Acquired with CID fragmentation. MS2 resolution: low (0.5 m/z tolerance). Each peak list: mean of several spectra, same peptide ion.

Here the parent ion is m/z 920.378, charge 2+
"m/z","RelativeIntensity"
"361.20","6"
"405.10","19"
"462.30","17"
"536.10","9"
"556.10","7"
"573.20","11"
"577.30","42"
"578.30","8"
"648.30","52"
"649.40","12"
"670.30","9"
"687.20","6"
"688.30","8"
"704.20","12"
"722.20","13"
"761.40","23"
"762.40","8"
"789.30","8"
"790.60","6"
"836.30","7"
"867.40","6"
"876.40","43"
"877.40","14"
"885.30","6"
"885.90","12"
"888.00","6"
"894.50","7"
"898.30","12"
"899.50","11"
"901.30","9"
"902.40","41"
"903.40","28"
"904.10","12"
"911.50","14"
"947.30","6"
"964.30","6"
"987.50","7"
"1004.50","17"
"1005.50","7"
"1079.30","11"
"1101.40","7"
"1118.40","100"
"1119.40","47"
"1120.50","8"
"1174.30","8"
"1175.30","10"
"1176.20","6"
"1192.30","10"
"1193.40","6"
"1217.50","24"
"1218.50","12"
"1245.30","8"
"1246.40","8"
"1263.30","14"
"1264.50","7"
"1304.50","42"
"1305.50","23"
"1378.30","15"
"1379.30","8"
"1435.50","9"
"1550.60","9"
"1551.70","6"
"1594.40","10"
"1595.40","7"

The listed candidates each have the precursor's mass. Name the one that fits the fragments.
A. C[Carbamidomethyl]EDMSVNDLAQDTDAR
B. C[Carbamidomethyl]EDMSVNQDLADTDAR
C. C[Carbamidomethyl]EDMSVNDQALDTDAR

Candidate B. A count of matched b and y ions gives 16 for A, 22 for B and 18 for C.

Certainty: firm
Marked peaks:
y3	361.20
b3	405.10
y4	462.30
b4	536.10
y5	577.30
y5+i	578.30
y6	648.30
y6+i	649.40
b6-H2O	704.20
b6	722.20
y7	761.40
y7+i	762.40
b7	836.30
y8	876.40
y8+i	877.40
p-H2O^2	911.50
b8-NH3	947.30
b8	964.30
y9-NH3	987.50
y9	1004.50
y9+i	1005.50
b9	1079.30
y10-NH3	1101.40
y10	1118.40
y10+i	1119.40
b10-H2O	1174.30
y11	1217.50
y11+i	1218.50
b11-NH3	1246.40
y12	1304.50
y12+i	1305.50
y13	1435.50
y14	1550.60
y14+i	1551.70